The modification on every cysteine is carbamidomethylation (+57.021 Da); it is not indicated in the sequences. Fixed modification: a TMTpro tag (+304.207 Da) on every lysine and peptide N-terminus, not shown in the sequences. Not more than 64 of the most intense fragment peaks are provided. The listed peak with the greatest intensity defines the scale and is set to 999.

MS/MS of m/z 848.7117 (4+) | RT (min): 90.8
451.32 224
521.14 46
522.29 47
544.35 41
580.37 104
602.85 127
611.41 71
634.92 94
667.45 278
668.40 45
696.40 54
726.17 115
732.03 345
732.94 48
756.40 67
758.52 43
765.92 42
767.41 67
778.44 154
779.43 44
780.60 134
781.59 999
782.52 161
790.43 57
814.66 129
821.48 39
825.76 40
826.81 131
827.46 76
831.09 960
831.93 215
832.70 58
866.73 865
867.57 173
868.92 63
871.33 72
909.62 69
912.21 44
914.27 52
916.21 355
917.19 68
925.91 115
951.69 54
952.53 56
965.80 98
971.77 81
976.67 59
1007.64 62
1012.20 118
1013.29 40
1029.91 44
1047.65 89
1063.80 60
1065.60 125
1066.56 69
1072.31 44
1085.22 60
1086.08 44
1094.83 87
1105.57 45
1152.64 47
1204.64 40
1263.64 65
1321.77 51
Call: AATTEPTEVEEVVPALEPTETLLSEK (confident)
Modified residues: only the fixed ones
Formula: C137[13C]14H249N29[15N]4O53
Precursor mass error: +0.7 ppm
Matched intensity: 62%
Cleavages seen: 12 of 25
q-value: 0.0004
Protein: Bcl-2-like protein 13 (BCL2L13, Q9BXK5)
Taxon: Homo sapiens
Measured neutral mass: 3390.818 Da
Order taken from the database: A1-E5, P6-E8, P14-L16, P18-L22
Ions assigned: 451.32 y1, 580.37 y2, 602.85 b9 2+, 667.45 y3, 668.40 y3 iso1, 726.17 y10 2+, 732.03 b11 2+, 778.44 b5, 779.43 b5 iso1, 780.60 y4, 781.59 b12 2+, 831.09 b13 2+, 866.73 y13 2+, 916.21 y14 2+, 965.80 y15 2+, 971.77 b16 2+, 1094.83 y17 2+, 1105.57 b8, 1204.64 b9, 1321.77 y9

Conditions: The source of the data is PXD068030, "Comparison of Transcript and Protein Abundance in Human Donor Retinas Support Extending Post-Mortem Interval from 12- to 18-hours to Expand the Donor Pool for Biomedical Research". The sample derives from Homo sapiens. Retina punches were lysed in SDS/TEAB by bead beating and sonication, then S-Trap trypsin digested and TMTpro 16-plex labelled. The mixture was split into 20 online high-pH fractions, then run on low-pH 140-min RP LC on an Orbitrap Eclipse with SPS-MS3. Conditions of this sample: material: retina (macular punch inferior to fovea); mixed in multiplex: post-mortem interval 12 h and 18 h, 7 donors; fraction: high pH fraction 20% acetonitrile. Proteins were subjected to digestion with trypsin. The mass spectrometer used was Orbitrap Eclipse, with CID as the fragmentation method. Expect fragment mass errors of up to 0.5 m/z.